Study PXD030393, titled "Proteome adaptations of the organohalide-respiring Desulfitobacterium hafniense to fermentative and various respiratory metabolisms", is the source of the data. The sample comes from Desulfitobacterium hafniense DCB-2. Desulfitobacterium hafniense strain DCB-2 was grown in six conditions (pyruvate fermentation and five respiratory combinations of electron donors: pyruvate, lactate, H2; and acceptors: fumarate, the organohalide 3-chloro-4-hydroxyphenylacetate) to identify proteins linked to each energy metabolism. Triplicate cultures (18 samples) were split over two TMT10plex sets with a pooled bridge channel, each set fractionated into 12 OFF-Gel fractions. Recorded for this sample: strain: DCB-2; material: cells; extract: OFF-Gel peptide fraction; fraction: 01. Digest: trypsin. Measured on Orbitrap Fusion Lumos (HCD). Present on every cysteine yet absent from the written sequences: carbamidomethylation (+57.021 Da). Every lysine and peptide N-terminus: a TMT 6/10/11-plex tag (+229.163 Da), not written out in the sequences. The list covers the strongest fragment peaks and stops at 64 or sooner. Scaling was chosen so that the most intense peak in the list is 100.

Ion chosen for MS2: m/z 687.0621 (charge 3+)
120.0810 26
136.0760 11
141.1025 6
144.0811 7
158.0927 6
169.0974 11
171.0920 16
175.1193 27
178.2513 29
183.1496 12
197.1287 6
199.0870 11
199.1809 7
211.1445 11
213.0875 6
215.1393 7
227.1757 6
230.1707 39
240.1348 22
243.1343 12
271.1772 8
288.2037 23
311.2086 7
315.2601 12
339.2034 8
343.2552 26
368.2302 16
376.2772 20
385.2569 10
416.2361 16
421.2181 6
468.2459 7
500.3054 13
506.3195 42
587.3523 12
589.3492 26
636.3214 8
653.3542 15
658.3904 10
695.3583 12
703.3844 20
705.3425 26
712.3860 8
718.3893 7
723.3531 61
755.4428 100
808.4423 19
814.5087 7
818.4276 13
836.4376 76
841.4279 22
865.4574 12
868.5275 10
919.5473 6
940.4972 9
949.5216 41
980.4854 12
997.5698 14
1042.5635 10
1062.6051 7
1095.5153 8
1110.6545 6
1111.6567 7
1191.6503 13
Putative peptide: ADYGSIILEIPAAVELR - high, 99%
Modified residues: only the fixed ones | Precursor error: +3.9 ppm | Matched intensity: 62% | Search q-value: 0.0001 | Species: Desulfitobacterium hafniense | Measured neutral mass: 2058.164 Da | Order not shown by the fragments: A1-D2, Y3-G4, A13-E15
Peak assignments: {"y1": 175.1193, "y2": 288.2037, "y5": 587.3523, "y6": 658.3904, "y7": 755.4428, "y8": 868.5275, "y9": 997.5698, "y10": 1110.6545, "b2": 416.2361, "b4": 636.3214, "b5": 723.3531, "b6": 836.4376, "b7": 949.5216, "b8": 1062.6051, "b9": 1191.6503, "y1-NH3": 158.0927, "y2-NH3": 271.1772, "b5-H2O": 705.3425, "b6-H2O": 818.4276, "a5": 695.3583, "a6": 808.4423, "internal-PA-CO": 141.1025, "internal-PA": 169.0974, "internal-IP-CO": 183.1496, "internal-II-CO": 199.1809, "internal-IP": 211.1445, "internal-LE-CO": 215.1393, "internal-II": 227.1757, "internal-PAA": 240.1348, "internal-LE": 243.1343, "internal-PAAV": 339.2034, "internal-PAAVE": 468.2459, "immonium Y": 136.0760, "tag ion": 230.1707, "y10 isotope": 1111.6567}